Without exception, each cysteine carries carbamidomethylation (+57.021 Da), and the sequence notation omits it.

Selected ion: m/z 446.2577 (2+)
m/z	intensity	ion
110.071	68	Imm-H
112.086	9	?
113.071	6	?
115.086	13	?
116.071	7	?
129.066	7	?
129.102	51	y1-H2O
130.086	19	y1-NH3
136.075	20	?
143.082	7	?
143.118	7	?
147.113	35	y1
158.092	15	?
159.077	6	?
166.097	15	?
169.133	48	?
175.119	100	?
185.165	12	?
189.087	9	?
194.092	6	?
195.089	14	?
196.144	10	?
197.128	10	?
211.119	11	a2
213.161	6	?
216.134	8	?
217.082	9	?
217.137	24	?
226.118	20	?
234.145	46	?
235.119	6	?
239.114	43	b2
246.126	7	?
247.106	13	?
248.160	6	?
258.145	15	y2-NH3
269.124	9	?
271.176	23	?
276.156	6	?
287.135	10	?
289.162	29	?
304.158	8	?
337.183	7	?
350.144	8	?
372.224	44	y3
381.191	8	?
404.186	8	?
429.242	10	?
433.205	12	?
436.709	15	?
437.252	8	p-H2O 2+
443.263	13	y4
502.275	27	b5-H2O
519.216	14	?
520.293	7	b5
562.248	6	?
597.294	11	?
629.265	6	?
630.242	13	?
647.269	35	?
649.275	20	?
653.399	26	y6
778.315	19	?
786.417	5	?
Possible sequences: {"HTPIAPQK": "very strong, 99%"}
Modifications: none
Calculated monoisotopic mass: 890.4974 Da
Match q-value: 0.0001
Protein: Midasin (Mdn1, A2ANY6)
Position in protein: 2972-2979
Residues whose order the peaks leave open: H1-T2, P3-I4, P6-Q7

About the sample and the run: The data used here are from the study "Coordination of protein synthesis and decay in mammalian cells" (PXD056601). The origin of the sample is Mus musculus. Digest: trypsin. Data were collected with HCD fragmentation on Orbitrap Exploris 480.